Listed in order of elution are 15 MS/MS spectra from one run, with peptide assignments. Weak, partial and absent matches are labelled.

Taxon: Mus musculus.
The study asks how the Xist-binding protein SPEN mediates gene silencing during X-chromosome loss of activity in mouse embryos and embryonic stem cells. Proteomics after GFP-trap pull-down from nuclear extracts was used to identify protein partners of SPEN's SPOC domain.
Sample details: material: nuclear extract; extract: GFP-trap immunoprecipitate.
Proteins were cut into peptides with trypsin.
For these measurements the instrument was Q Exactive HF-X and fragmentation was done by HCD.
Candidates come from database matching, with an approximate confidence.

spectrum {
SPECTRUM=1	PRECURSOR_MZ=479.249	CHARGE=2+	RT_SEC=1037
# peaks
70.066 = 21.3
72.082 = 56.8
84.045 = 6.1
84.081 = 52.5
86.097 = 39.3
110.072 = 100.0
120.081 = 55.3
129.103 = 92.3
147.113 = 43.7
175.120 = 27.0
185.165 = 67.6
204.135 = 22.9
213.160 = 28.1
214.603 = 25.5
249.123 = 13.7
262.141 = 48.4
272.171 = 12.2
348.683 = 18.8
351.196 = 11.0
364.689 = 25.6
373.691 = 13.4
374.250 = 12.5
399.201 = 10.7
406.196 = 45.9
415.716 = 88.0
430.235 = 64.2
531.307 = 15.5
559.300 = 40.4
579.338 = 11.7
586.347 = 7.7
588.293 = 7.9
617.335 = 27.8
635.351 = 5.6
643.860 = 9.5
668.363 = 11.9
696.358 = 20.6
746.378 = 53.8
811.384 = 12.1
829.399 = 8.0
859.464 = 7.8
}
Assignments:
* 147.113 = y1
* 262.141 = y2
* 399.201 = y3
* 559.300 = b5
* 696.358 = b6
* 348.683 = b6^2
* 811.384 = b7
* 406.196 = b7^2
* 129.103 = y1-H2O
* 531.307 = a5
* 668.363 = a6
* 70.066 = Imm-P
* 84.081 = Imm-K-NH3
* 110.072 = Imm-H
* 120.081 = Imm-F
Peptide: RAPSFHDK (90%)

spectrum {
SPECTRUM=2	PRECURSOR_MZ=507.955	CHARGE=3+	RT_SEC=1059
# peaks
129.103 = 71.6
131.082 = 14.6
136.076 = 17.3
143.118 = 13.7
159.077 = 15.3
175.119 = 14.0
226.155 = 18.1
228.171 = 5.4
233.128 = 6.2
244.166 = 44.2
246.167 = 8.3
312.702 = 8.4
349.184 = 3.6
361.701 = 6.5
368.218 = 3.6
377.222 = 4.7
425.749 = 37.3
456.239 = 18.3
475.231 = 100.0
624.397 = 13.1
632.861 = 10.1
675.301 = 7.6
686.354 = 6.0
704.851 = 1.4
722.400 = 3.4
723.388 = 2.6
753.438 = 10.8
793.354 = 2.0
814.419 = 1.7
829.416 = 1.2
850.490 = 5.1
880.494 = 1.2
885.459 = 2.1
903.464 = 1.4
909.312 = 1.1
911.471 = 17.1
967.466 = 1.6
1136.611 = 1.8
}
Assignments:
* 175.119 = y1
* 349.184 = y3
* 686.354 = y6
* 814.419 = y7
* 911.471 = y8
* 456.239 = y8^2
* 1136.611 = y10
* 632.861 = y11^2
* 159.077 = b2
* 131.082 = a2
Peptide: SAVKPKPQLSHSSR (99%)

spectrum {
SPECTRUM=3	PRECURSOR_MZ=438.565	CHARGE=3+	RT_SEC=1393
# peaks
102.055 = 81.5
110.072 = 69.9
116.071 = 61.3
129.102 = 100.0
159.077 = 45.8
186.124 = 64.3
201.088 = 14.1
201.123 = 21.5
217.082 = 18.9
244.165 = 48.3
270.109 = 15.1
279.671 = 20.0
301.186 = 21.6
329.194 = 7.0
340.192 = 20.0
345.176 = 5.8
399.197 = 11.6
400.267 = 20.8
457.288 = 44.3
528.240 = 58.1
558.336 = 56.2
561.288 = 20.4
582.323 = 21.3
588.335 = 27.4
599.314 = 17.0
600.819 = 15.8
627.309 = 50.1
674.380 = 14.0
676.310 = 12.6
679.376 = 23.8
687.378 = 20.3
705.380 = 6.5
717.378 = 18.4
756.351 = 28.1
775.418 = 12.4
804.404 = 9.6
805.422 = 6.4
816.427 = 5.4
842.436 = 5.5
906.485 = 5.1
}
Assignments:
* 400.267 = y3
* 457.288 = y4
* 558.336 = y5
* 279.671 = y5^2
* 687.378 = y6
* 600.819 = y10^2
* 399.197 = b3
* 528.240 = b4
* 627.309 = b5
* 756.351 = b6
* 129.102 = y1-H2O
* 599.314 = a5
* 102.055 = Imm-E
Peptide: [Acetyl]-AEREVETGPRK (99%)

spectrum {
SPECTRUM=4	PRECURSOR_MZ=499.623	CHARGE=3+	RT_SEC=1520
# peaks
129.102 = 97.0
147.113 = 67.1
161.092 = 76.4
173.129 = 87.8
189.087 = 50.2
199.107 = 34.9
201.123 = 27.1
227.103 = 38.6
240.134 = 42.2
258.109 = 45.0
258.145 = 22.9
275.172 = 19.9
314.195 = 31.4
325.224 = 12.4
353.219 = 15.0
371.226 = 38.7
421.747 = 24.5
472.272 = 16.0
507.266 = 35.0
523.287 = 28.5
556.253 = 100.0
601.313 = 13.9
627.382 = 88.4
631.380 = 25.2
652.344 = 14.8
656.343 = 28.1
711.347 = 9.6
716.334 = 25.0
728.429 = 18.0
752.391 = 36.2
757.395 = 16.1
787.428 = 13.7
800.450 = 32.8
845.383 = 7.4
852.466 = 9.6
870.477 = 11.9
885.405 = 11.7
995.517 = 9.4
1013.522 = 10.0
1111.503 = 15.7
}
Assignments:
* 147.113 = y1
* 275.172 = y2
* 627.382 = y6
* 314.195 = y6^2
* 728.429 = y7
* 656.343 = b6
* 870.477 = b8
* 129.102 = y1-H2O
* 258.145 = y2-NH3
* 371.226 = y3-NH3
* 852.466 = b8-H2O
* 240.134 = internal PAA
* 353.219 = internal PAAI
Peptide: QRGKGEITPAAIQK (90%)
Probable second peptide in the scan: RLMAEDEEGYRK [z=3] - b4 472.272, b5 601.313, y5 652.344, b6 716.334, b7 845.383

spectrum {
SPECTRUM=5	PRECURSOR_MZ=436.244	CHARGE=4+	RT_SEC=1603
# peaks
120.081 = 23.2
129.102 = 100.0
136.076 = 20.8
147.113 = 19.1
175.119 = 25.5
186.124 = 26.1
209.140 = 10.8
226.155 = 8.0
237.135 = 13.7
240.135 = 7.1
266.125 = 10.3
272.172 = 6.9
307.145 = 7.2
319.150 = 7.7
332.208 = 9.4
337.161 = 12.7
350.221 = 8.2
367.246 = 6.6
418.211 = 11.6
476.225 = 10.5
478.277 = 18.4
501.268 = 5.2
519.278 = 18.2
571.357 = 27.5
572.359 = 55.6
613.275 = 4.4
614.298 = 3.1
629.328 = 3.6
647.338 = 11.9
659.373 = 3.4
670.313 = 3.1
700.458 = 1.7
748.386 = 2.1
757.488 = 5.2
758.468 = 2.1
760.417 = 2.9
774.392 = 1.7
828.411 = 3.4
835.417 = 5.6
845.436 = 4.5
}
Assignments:
* 147.113 = y1
* 519.278 = y5
* 647.338 = y6
* 748.386 = y7
* 845.436 = y8
* 237.135 = b2
* 350.221 = b3
* 478.277 = b4
* 129.102 = y1-H2O
* 501.268 = y5-H2O
* 629.328 = y6-H2O
* 828.411 = y8-NH3
* 332.208 = b3-H2O
* 209.140 = a2
Peptide: HVLQPPPKPTQPTSSK (99%)

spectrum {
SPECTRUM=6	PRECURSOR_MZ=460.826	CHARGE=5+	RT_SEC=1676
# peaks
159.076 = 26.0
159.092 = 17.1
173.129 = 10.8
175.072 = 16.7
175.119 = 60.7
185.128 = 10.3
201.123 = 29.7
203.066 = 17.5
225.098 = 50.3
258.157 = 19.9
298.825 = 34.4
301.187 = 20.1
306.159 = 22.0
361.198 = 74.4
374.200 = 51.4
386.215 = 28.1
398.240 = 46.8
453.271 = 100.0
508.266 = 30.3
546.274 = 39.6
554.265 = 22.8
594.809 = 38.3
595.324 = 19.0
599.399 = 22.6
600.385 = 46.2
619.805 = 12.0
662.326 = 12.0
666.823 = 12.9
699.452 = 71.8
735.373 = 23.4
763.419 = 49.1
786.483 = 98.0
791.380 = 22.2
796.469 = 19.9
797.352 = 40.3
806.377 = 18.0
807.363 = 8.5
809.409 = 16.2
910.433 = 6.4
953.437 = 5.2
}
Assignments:
* 301.187 = y3
* 398.240 = y4
* 594.809 = y11^2
* 662.326 = y19^3
* 203.066 = b2
* 175.072 = a2
Peptide: SDIGPARDANDPVDDRHAPPGK (90%)

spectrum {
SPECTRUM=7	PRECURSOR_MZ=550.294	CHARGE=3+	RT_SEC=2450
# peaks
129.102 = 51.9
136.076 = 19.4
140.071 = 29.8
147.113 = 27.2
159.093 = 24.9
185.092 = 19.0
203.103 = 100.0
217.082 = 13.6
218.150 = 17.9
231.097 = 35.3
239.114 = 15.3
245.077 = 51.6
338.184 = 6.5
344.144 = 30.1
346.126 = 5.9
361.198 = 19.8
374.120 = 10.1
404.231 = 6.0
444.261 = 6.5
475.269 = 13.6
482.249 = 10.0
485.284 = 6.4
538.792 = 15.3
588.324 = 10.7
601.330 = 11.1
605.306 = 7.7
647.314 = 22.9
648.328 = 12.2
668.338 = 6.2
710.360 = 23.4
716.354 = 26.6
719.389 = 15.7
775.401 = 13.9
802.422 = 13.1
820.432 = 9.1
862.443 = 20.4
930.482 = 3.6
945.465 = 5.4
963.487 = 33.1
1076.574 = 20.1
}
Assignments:
* 147.113 = y1
* 601.330 = y6
* 716.354 = y7
* 930.482 = y9
* 485.284 = b4
* 719.389 = b6
* 820.432 = b7
* 129.102 = y1-H2O
* 802.422 = b7-H2O
* 136.076 = Imm-Y
Peptide: NRLTYATIDGSVNPK (90%)

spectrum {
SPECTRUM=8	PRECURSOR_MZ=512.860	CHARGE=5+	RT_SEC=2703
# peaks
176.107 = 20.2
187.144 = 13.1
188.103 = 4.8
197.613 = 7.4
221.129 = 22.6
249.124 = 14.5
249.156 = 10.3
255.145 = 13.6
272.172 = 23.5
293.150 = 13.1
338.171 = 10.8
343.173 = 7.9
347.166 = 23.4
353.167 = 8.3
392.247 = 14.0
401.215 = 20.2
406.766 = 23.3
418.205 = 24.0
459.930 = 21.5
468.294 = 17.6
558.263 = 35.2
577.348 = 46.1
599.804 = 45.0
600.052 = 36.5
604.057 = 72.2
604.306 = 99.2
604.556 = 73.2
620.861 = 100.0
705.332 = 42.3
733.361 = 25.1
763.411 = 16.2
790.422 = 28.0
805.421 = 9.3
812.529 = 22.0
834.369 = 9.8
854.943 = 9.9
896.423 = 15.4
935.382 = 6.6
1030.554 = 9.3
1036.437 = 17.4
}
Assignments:
* 272.172 = y2
* 468.294 = y4
* 577.348 = y10^2
* 620.861 = y11^2
* 459.930 = y12^3
* 790.422 = y14^2
* 854.943 = y15^2
* 249.124 = b2
* 705.332 = b6
* 353.167 = b6^2
* 255.145 = y2-NH3
* 221.129 = a2
Peptide: FTRQGDFESDHSGYVRPLPVPR (90%)

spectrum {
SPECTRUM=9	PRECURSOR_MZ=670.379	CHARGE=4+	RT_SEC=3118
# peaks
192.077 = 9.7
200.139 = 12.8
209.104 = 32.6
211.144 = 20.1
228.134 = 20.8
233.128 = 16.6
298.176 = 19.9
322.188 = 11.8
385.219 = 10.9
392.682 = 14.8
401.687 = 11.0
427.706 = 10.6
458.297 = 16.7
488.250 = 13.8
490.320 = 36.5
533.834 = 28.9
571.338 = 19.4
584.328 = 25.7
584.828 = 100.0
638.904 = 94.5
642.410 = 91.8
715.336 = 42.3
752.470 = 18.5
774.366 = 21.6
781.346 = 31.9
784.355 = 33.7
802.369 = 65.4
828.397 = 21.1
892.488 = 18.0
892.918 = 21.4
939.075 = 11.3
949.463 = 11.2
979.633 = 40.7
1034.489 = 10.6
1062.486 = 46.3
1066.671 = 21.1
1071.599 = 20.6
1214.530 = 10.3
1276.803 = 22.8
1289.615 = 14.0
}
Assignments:
* 458.297 = y4
* 979.633 = y9
* 490.320 = y9^2
* 1066.671 = y10
* 533.834 = y10^2
* 1276.803 = y12
* 638.904 = y12^2
* 752.470 = y14^2
* 939.075 = y17^2
* 385.219 = b3
* 715.336 = b6
* 802.369 = b7
* 401.687 = b7^2
* 1062.486 = b9
* 1289.615 = b11
* 784.355 = b7-H2O
* 392.682 = b7-H2O^2
* 1034.489 = a9
* 200.139 = internal AK
* 211.144 = internal LP
* 228.134 = internal LN
* 298.176 = internal PIS
* 488.250 = internal PYLN
Peptide: RLDSENSPYLNLPISPPAKKPLTK (90%)

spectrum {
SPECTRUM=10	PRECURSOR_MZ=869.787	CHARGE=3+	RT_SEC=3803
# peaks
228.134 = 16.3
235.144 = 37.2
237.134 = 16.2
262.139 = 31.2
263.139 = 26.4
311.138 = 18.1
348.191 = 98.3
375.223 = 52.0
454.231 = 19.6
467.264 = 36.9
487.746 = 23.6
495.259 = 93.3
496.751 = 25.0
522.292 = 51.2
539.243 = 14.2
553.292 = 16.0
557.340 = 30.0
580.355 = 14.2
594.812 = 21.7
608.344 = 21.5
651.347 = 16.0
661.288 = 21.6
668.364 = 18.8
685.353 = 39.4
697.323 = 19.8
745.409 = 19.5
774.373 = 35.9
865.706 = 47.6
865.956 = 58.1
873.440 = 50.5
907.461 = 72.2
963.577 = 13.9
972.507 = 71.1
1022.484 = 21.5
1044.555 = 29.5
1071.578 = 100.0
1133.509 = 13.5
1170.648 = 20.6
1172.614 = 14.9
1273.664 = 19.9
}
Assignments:
* 745.409 = y7
* 1044.555 = y10
* 1172.614 = y11
* 1273.664 = y12
* 237.134 = b2
* 496.751 = b9^2
* 553.292 = b10^2
* 487.746 = b9-H2O^2
* 594.812 = b11-H2O^2
Peptide: HVM[Oxidation]TLHVSALTQTQAVEGEIDLAK (90%)

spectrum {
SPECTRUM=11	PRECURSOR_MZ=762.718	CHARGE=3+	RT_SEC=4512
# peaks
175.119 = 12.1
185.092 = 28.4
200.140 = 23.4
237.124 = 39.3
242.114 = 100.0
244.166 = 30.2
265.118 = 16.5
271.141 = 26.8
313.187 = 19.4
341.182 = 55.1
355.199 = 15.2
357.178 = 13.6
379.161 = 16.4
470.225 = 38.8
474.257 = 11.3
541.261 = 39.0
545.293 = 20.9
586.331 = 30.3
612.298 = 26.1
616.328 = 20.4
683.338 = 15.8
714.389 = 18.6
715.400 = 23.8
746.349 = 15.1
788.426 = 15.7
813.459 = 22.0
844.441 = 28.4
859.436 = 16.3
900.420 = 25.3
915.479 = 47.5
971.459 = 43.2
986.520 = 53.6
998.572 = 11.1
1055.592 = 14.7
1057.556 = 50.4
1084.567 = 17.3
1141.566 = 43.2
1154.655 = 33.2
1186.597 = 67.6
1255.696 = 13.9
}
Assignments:
* 1154.655 = y10
* 1255.696 = y11
* 265.118 = b2
* 379.161 = b3
* 200.140 = y3-NH3^2
* 237.124 = a2
Peptide: TYNISAM[Oxidation]SFTPEELAQALRK (60%)
Probable second peptide in the scan: VGNLGLATSFFNER [z=2] - y1 175.119, b3 271.141, y7 900.420, y8 971.459, y10 1141.566

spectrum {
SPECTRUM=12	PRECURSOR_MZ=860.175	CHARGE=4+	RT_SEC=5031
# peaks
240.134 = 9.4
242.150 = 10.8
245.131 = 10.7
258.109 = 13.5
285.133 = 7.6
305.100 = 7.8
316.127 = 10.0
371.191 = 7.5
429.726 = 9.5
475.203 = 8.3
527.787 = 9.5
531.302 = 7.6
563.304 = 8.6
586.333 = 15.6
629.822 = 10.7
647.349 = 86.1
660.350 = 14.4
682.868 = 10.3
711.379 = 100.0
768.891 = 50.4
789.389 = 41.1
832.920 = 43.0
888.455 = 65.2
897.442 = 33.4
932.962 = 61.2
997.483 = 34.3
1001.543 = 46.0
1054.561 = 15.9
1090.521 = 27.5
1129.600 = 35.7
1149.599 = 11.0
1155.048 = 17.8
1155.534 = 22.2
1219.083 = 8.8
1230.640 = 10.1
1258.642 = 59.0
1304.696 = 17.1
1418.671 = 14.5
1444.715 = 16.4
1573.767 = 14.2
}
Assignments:
* 429.726 = y7^2
* 1054.561 = y9
* 527.787 = y9^2
* 563.304 = y10^2
* 647.349 = y12^2
* 682.868 = y13^2
* 711.379 = y14^2
* 768.891 = y15^2
* 832.920 = y16^2
* 897.442 = y17^2
* 932.962 = y18^2
* 997.483 = y19^2
* 1090.521 = y20^2
* 1155.048 = y21^2
* 1219.083 = y22^2
* 531.302 = b4
* 660.350 = b5
* 789.389 = b6
* 888.455 = b7
* 1001.543 = b8
* 1129.600 = b9
* 1258.642 = b10
* 629.822 = b10^2
* 1444.715 = b11
* 1573.767 = b12
* 1230.640 = a10
* 240.134 = internal APA
* 242.150 = internal LQ
* 258.109 = internal QE
* 316.127 = internal EW
* 371.191 = internal LQE
Peptide: RFNLEEVLQEWEAEQDGAPAAPVPTEEARR (99%)

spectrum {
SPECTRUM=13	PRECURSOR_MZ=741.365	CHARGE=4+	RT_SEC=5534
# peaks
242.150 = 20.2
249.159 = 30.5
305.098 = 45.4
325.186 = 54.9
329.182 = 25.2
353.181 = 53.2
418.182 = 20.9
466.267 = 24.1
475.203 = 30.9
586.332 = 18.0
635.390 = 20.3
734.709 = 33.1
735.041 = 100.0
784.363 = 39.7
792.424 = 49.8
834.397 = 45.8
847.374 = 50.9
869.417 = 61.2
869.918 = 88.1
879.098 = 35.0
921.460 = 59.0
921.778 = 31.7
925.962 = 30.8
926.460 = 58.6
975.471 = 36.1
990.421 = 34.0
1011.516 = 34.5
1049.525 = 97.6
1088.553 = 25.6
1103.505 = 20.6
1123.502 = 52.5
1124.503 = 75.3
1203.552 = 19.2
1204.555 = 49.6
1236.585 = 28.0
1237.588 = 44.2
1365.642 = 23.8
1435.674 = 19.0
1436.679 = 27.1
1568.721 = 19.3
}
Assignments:
* 847.374 = y6
* 975.471 = y7
* 1088.553 = y8
* 1204.555 = y19^2
* 329.182 = b3
Peptide: SLQLLMDRVDEMSQDIIKYNTYMR (90%)

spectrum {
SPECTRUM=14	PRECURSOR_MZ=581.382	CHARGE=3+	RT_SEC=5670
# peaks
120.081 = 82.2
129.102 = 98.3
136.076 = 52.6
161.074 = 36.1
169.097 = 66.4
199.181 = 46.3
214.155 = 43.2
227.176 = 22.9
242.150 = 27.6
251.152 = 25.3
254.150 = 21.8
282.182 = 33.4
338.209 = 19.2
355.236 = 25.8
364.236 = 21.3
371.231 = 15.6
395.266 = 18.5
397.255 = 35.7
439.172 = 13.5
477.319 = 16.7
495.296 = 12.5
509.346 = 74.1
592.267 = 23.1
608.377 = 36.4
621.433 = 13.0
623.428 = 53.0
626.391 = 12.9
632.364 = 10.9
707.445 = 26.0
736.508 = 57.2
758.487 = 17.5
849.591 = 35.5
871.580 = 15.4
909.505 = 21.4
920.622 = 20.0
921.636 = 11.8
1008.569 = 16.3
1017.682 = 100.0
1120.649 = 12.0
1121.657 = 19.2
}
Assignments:
* 397.255 = y3
* 623.428 = y5
* 736.508 = y6
* 849.591 = y7
* 920.622 = y8
* 1017.682 = y9
* 509.346 = y9^2
* 242.150 = b2
* 355.236 = b3
* 626.391 = b6
* 129.102 = y1-H2O
* 338.209 = b3-NH3
* 608.377 = b6-H2O
* 707.445 = b7-H2O
* 214.155 = a2
* 169.097 = internal PA
* 199.181 = internal LL-CO
* 227.176 = internal LL
* 251.152 = internal LH
* 282.182 = internal PAI
* 364.236 = internal ILH
* 371.231 = internal ISAV
* 395.266 = internal PAIL
* 477.319 = internal LILH
* 621.433 = internal PAILIL
Peptide: QLLISAVPAILILHLK (99%)

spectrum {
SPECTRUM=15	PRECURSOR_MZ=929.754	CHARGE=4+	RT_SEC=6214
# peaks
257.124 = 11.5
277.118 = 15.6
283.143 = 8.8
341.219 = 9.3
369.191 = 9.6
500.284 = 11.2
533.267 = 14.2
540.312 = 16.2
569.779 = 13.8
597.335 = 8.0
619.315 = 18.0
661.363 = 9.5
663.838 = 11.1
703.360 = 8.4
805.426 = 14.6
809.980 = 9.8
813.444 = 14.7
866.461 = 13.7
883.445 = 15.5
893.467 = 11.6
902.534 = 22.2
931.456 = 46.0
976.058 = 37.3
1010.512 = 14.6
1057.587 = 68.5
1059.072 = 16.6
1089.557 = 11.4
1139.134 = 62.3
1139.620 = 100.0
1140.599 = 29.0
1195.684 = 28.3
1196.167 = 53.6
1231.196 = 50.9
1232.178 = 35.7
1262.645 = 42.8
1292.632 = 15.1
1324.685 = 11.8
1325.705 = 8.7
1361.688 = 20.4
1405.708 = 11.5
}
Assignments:
* 533.267 = y5
* 661.363 = y6
* 809.980 = y14^2
* 902.534 = y16^2
* 976.058 = y17^2
* 1057.587 = y18^2
* 1139.134 = y19^2
* 1195.684 = y20^2
* 1231.196 = y21^2
* 341.219 = b3
* 540.312 = b5
* 597.335 = b6
* 257.124 = internal QAG
Peptide: LVQQAGSQADASVALYYFNASLYLLRVLKGNTNK (90%)